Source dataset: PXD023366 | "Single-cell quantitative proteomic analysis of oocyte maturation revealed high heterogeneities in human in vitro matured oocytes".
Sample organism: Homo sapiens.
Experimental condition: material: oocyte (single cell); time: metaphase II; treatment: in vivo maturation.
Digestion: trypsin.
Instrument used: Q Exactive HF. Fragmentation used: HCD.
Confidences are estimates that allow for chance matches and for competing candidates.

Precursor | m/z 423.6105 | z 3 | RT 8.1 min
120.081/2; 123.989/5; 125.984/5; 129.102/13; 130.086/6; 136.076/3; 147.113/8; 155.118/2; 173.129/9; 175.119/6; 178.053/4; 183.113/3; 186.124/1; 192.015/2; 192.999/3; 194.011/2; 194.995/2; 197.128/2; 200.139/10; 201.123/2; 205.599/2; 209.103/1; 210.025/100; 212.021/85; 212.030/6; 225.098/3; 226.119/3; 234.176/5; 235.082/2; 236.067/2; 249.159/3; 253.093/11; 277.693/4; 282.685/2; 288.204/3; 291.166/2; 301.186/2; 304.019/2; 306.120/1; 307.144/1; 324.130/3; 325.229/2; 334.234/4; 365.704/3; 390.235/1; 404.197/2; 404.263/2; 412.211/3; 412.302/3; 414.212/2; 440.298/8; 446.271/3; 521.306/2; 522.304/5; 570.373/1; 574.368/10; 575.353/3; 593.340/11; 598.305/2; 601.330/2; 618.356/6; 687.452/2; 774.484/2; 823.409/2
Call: RKPLSLGITRK 90%
Modifications: none; Elemental formula: C56H105N19O14; Calculated monoisotopic mass: 1267.8088 Da; Bond coverage: 5 of 10; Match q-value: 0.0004; Source protein: NACHT, LRR and PYD domains-containing protein 2 (NLRP2, Q9NX02); Position in protein: 103-113; Organism: Homo sapiens; Observed mass: 1267.810 Da; Order not shown by the fragments: R1-L4, G7-I8, T9-R10
Assigned peaks: 129.102: y1-H2O | 130.086: y1-NH3 | 147.113: y1 | 282.685: b5-H2O++ | 404.263: y3 | 574.368: y5 | 687.452: y6 | 774.484: y7